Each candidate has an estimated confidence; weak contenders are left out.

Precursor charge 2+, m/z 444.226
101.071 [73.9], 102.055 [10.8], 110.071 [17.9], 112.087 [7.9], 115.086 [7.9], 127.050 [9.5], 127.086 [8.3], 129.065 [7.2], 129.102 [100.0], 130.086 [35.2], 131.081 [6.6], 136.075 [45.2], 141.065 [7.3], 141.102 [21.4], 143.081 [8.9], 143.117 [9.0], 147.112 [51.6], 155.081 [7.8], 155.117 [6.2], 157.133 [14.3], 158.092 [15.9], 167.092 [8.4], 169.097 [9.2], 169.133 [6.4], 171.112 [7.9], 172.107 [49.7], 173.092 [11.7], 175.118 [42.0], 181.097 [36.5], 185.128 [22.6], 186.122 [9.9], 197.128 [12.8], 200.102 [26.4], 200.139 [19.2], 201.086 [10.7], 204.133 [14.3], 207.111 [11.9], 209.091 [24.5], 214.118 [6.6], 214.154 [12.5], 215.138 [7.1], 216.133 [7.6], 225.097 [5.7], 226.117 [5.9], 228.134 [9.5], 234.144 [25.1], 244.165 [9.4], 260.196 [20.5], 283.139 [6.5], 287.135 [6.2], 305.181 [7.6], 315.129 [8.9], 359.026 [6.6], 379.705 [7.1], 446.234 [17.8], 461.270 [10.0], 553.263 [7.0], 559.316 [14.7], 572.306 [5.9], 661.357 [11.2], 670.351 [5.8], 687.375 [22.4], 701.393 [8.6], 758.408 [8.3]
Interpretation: no peptide assigned
Neutral mass: 886.437 Da

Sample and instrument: The digesting enzyme was trypsin. Which instrument and fragmentation? Q Exactive HF and HCD.